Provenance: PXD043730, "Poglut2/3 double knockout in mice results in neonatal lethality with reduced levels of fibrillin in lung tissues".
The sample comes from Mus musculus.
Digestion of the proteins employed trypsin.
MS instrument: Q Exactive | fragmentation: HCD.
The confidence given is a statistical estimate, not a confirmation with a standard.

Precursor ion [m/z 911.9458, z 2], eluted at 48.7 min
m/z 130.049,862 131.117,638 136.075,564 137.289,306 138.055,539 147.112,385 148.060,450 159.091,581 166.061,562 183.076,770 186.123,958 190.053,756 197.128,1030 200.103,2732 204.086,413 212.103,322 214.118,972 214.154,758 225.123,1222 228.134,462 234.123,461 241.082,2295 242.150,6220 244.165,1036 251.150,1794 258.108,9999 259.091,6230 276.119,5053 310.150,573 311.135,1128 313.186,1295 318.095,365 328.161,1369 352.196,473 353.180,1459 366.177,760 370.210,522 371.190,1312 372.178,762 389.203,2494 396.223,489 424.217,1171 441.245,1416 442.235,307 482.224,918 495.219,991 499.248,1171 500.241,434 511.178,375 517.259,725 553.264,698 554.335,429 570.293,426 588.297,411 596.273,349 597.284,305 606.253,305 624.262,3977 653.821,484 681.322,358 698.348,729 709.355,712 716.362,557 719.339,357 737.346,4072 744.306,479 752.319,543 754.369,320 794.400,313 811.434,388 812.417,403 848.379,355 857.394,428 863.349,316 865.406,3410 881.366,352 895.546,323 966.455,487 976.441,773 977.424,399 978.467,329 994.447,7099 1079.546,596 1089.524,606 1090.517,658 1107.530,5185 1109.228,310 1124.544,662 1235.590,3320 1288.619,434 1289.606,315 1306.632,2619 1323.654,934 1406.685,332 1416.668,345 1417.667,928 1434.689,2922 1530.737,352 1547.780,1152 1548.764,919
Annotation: [(148.060, "y1 +E"), (276.119, "y2 +Q"), (389.203, "y3 +I"), (517.259, "y4 +Q"), (588.297, "y5 +A"), (716.362, "y6 +Q"), (251.150, "b2 +LH"), (366.177, "b3 +D"), (495.219, "b4 +E"), (624.262, "b5 +E"), (737.346, "b6 +I"), (865.406, "b7 +Q"), (994.447, "b8 +E"), (1107.530, "b9 +L"), (1235.590, "b10 +Q"), (1306.632, "b11 +A"), (653.821, "b11^2+"), (1434.689, "b12 +Q"), (1547.780, "b13 +I"), (130.049, "y1-18"), (258.108, "y2-18"), (259.091, "y2-17"), (371.190, "y3-18"), (372.178, "y3-17"), (499.248, "y4-18"), (570.293, "y5-18"), (698.348, "y6-18"), (811.434, "y7-18"), (812.417, "y7-17"), (606.253, "b5-18"), (719.339, "b6-18"), (848.379, "b7-17"), (976.441, "b8-18"), (977.424, "b8-17"), (1089.524, "b9-18"), (1288.619, "b11-18"), (1289.606, "b11-17"), (1416.668, "b12-18"), (1417.667, "b12-17"), (1530.737, "b13-17"), (709.355, "a6"), (966.455, "a8"), (1406.685, "a12"), (200.103, "int(QA)"), (214.154, "int(IQ-28)"), (242.150, "int(IQ)"), (313.186, "int(LQA)"), (328.161, "int(QAQ)"), (370.210, "int(QIQ)"), (441.245, "int(LQAQ)"), (511.178, "int(HDEE)")]
Suggested sequence: LHDEEIQELQAQIQE
P(correct): 99%
Molecular formula: C77H123N21O30 | Error: +1.4 ppm | Protein: Vimentin (Vim, P20152) | Location: 237-251 | Observed mass: 1821.877 Da | Peptide ends: one end was not made by the enzyme